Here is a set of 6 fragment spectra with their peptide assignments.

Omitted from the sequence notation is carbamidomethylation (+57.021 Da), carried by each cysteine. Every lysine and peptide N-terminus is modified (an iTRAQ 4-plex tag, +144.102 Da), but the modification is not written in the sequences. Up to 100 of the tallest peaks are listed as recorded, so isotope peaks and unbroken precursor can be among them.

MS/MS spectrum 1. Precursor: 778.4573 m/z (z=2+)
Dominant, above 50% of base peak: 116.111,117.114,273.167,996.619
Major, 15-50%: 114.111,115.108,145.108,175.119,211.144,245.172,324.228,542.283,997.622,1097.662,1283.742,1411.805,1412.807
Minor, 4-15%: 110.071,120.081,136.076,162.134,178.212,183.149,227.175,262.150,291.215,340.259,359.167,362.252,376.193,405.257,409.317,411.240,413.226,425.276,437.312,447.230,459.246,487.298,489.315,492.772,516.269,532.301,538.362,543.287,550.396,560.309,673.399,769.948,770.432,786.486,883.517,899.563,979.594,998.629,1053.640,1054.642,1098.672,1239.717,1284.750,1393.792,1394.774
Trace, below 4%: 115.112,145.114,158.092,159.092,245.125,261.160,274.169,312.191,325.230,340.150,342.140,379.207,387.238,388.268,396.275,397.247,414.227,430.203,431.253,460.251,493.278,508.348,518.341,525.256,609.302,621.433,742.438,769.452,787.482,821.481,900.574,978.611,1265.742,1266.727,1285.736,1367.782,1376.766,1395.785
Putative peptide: QWTPLIILANSR
Probability: 99%
Annotation: {"114.111": "tag reporter", "115.108": "tag reporter", "115.112": "tag reporter", "116.111": "tag reporter", "117.114": "tag reporter", "145.108": "whole tag", "158.092": "y1-NH3", "159.092": "Imm-W", "175.119": "y1", "183.149": "int. PL-CO", "211.144": "int. PL", "227.175": "int. LI", "245.125": "y2-NH3", "245.172": "a1", "262.150": "y2", "273.167": "b1", "274.169": "b1 13C", "312.191": "int. TPL", "324.228": "int. PLI", "325.230": "int. PLI 13C", "340.259": "int. LII", "359.167": "y3-NH3", "376.193": "y3", "425.276": "int. TPLI", "430.203": "y4-NH3", "431.253": "a2", "437.312": "int. PLII", "447.230": "y4", "459.246": "b2", "460.251": "b2 13C", "532.301": "a3", "542.283": "b3-H2O", "543.287": "b3-H2O 13C", "550.396": "int. PLIIL", "560.309": "y5", "621.433": "int. PLIILA", "673.399": "y6", "742.438": "a5", "769.452": "prec-H2O++", "769.948": "prec-NH3++", "770.432": "b5", "786.486": "y7", "883.517": "b6", "899.563": "y8", "900.574": "y8 13C", "978.611": "y9-H2O", "979.594": "y9-NH3", "996.619": "y9", "997.622": "y9 13C", "998.629": "y9 13C2", "1097.662": "y10", "1098.672": "y10 13C", "1265.742": "y11-H2O", "1266.727": "y11-NH3", "1283.742": "y11", "1284.750": "y11 13C"}

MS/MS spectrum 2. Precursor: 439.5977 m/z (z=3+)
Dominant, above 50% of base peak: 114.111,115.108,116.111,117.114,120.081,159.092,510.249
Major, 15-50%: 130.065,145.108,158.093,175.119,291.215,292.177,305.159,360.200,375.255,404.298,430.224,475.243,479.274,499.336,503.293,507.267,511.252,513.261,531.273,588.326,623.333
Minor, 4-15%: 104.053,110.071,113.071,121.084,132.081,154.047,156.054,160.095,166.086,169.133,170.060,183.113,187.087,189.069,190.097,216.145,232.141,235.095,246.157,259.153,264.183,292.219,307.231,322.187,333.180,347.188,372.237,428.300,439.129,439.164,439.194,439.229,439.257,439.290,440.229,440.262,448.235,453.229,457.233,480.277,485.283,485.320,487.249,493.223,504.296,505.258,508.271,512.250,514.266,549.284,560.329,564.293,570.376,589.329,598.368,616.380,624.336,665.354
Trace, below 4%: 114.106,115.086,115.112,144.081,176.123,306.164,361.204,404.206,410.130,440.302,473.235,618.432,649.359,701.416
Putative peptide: SWGLILGTLGR
Probability: 99%
Annotation: {"114.106": "tag reporter", "114.111": "tag reporter", "115.108": "tag reporter", "115.112": "tag reporter", "116.111": "tag reporter", "117.114": "tag reporter", "145.108": "whole tag", "158.093": "y1-NH3", "159.092": "Imm-W", "160.095": "Imm-W 13C", "175.119": "y1", "176.123": "y1 13C", "232.141": "b1", "457.233": "b3-H2O", "475.243": "b3", "485.283": "y5-H2O", "503.293": "y5", "504.296": "y5 13C", "560.329": "a4", "588.326": "b4", "589.329": "b4 13C", "598.368": "y6-H2O", "616.380": "y6", "701.416": "b5"}

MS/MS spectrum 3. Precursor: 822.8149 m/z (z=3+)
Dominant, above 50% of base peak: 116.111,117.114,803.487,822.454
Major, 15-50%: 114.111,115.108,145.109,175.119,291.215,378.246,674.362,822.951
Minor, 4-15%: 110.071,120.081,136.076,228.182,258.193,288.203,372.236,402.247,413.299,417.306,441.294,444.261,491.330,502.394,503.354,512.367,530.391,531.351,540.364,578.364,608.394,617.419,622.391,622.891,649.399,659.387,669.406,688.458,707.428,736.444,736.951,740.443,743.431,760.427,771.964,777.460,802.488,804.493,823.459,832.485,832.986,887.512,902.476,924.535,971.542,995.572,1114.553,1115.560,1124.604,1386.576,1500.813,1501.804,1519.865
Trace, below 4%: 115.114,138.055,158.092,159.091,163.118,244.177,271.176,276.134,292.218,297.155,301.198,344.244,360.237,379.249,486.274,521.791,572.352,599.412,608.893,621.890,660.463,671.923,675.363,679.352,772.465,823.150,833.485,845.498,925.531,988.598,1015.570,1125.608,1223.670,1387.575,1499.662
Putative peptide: KISADPAKVEAFQASLSK
Probability: 99%
Annotation: {"114.111": "tag reporter", "115.108": "tag reporter", "115.114": "tag reporter", "116.111": "tag reporter", "117.114": "tag reporter", "120.081": "Imm-F", "145.109": "whole tag", "276.134": "int. FQ", "291.215": "y1", "292.218": "y1 13C", "344.244": "int. AK", "360.237": "y2-H2O", "378.246": "y2", "379.249": "y2 13C", "402.247": "b5++", "417.306": "b1", "441.294": "int. PAK", "491.330": "y3", "502.394": "a2", "530.391": "b2", "540.364": "int. PAKV", "572.352": "int. AKVE", "578.364": "y4", "599.412": "b3-H2O", "617.419": "b3", "622.391": "b8++", "622.891": "b8++ 13C", "649.399": "y5", "660.463": "a4", "669.406": "int. PAKVE", "671.923": "b9++", "688.458": "b4", "736.444": "b10++", "736.951": "b10++ 13C", "740.443": "int. PAKVEA", "760.427": "y6-NH3", "771.964": "b11++", "772.465": "b11++ 13C", "777.460": "y6", "803.487": "b5", "804.493": "b5 13C", "832.485": "y13++", "832.986": "y13++ 13C", "833.485": "y13++ 13C2", "845.498": "b12++", "924.535": "y7", "925.531": "y7 13C", "995.572": "y8", "1124.604": "y9", "1125.608": "y9 13C", "1223.670": "y10"}

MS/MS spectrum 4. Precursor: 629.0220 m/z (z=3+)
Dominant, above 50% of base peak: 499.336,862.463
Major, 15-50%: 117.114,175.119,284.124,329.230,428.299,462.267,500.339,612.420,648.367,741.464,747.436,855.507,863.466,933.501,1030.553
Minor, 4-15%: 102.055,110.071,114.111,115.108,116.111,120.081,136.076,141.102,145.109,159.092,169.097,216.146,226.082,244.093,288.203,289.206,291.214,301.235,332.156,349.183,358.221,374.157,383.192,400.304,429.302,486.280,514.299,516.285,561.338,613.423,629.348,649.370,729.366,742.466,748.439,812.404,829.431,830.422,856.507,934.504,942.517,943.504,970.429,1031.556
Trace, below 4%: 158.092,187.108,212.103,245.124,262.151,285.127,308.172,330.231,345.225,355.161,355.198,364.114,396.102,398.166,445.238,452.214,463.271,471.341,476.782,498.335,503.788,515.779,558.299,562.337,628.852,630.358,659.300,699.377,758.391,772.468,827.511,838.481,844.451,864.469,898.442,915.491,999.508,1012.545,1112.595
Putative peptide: AIVAIENPADVSVISSR
Probability: 99%
Annotation: {"102.055": "Imm-E", "114.111": "tag reporter", "115.108": "tag reporter", "116.111": "tag reporter", "117.114": "tag reporter", "141.102": "int. PA-CO", "145.109": "whole tag", "158.092": "y1-NH3", "169.097": "int. PA", "175.119": "y1", "187.108": "int. VS", "212.103": "int. NP", "216.146": "b1", "226.082": "int. EN-H2O", "244.093": "int. EN", "245.124": "y2-NH3", "262.151": "y2", "284.124": "int. PAD", "285.127": "int. PAD 13C", "301.235": "a2", "329.230": "b2", "330.231": "b2 13C", "332.156": "y3-NH3", "349.183": "y3", "383.192": "int. PADV", "398.166": "int. NPAD", "400.304": "a3", "428.299": "b3", "429.302": "b3 13C", "445.238": "y4-NH3", "462.267": "y4", "463.271": "y4 13C", "471.341": "a4", "499.336": "b4", "500.339": "b4 13C", "515.779": "y10++", "561.338": "y5", "562.337": "y5 13C", "612.420": "b5", "613.423": "b5 13C", "648.367": "y6", "649.370": "y6 13C", "741.464": "b6", "742.466": "b6 13C", "747.436": "y7", "748.439": "y7 13C", "827.511": "a7", "838.481": "b7-NH3", "844.451": "y8-H2O", "855.507": "b7", "856.507": "b7 13C", "862.463": "y8", "863.466": "y8 13C", "864.469": "y8 13C2", "915.491": "y9-H2O", "933.501": "y9", "934.504": "y9 13C", "1012.545": "y10-H2O", "1030.553": "y10", "1031.556": "y10 13C"}

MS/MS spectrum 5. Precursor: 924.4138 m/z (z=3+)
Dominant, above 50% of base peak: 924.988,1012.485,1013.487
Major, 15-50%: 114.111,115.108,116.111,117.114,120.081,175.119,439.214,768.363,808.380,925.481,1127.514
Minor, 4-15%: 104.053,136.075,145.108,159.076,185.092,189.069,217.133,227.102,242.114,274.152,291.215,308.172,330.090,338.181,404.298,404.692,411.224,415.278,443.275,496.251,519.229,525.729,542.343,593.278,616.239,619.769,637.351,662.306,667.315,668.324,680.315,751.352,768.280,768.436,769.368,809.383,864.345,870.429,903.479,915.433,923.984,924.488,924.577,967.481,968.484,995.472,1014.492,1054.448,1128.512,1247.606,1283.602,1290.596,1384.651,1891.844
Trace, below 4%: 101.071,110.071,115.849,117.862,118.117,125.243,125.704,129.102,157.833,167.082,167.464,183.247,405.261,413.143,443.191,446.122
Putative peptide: YMPGSAGMDTTMTGVDPFTGNSAYR
Probability: 99%
Annotation: {"104.053": "Imm-M", "114.111": "tag reporter", "115.108": "tag reporter", "116.111": "tag reporter", "117.114": "tag reporter", "118.117": "tag reporter 13C", "120.081": "Imm-F", "136.075": "Imm-Y", "145.108": "whole tag", "159.076": "int. SA", "175.119": "y1", "189.069": "int. GM", "242.114": "int. PGS", "308.172": "b1", "338.181": "y2", "439.214": "b2", "496.251": "y4", "662.306": "b5-H2O", "667.315": "y6", "668.324": "y6 13C", "680.315": "b5", "751.352": "b6", "768.363": "y7", "769.368": "y7 13C", "808.380": "b7", "809.383": "b7 13C", "915.433": "y8", "1012.485": "y9", "1013.487": "y9 13C", "1014.492": "y9 13C2", "1054.448": "b9", "1127.514": "y10", "1128.512": "y10 13C", "1283.602": "y12", "1384.651": "y13"}

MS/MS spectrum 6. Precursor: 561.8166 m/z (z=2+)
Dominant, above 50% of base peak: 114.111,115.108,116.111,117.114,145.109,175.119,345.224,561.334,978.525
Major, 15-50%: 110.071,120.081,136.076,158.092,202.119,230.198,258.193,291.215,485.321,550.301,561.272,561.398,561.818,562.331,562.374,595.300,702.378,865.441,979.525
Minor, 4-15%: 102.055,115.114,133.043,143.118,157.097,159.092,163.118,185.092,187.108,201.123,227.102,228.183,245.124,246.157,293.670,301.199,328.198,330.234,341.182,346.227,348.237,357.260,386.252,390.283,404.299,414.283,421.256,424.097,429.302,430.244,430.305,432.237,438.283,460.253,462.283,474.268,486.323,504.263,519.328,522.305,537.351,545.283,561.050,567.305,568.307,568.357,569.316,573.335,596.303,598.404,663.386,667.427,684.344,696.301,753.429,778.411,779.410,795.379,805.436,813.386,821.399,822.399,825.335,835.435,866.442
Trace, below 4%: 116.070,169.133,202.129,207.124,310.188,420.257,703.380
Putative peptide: LYELDGLR
Probability: 99%
Annotation: {"102.055": "Imm-E", "114.111": "tag reporter", "115.108": "tag reporter", "115.114": "tag reporter", "116.111": "tag reporter", "117.114": "tag reporter", "136.076": "Imm-Y", "145.109": "whole tag", "158.092": "y1-NH3", "175.119": "y1", "230.198": "a1", "258.193": "b1", "328.198": "y3-NH3", "345.224": "y3", "346.227": "y3 13C", "421.256": "b2", "460.253": "y4", "522.305": "a3", "550.301": "b3", "561.818": "prec++", "573.335": "y5", "663.386": "b4", "702.378": "y6", "703.380": "y6 13C", "778.411": "b5", "779.410": "b5 13C", "835.435": "b6", "865.441": "y7", "866.442": "y7 13C"}

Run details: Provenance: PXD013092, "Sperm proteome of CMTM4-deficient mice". Sample species: Mus musculus. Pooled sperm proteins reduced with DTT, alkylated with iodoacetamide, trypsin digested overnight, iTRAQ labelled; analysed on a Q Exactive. Recorded for this sample: material: sperm; itraq mix: Cmtm4 knockout and wild type. Proteins were subjected to digestion with trypsin. Acquisition was done on Q Exactive.